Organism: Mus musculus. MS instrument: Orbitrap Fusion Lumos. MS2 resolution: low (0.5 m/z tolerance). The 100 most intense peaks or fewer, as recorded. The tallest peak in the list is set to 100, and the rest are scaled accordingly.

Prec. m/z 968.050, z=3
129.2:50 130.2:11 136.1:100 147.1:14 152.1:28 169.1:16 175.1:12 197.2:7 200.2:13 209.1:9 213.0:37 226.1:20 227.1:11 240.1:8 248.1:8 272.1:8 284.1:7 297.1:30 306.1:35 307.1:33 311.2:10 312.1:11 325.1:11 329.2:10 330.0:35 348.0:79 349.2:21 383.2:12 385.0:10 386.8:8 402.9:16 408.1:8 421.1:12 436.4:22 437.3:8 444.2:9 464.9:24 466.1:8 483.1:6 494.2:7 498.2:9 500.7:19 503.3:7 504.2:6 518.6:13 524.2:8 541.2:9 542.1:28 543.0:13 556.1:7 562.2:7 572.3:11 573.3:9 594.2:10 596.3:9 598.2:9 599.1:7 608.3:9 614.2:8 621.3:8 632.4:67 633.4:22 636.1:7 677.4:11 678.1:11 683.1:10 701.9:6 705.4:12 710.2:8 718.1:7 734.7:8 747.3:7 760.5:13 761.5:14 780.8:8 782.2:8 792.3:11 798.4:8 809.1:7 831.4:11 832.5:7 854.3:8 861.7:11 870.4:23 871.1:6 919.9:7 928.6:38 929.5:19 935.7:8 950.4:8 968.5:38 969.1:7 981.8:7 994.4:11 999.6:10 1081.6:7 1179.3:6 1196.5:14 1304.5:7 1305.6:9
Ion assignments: y1 +K (147.1), y2 +T (248.1), y4 +ST (436.4), y6 +PV (632.4), y7 +K (760.5), y9 +PA (928.6), y9(2+) (464.9), y10 +A (999.6), b2 +KA (200.2), b3 +E (329.2), b5 +SS (503.3), b7 +SD (705.4), b8 +S (792.3), b10 +SD (994.4), b11 +S (1081.6), b11(2+) (541.2), b12 +D (1196.5), y1-H2O (129.2), y14-H2O(2+) (761.5), b3-H2O (311.2), b6-H2O (572.3), y4 iso1 (437.3), y9 iso1 (929.5)
Peptide matches:
- KAESSSDSSDSDS[Phospho]S[Phospho]EDEAPAKPVSTTK (95%)
Elemental formula: C108H178N30O59P2 | Calculated mass: 2901.1326 Da | Backbone bonds with an ion: 15 of 26 | Protein's organism: Mus musculus | Order taken from the database: K1-A2, S6-D7, S9-D10, S13-E17, P19-A20, P22-V23, S24-T25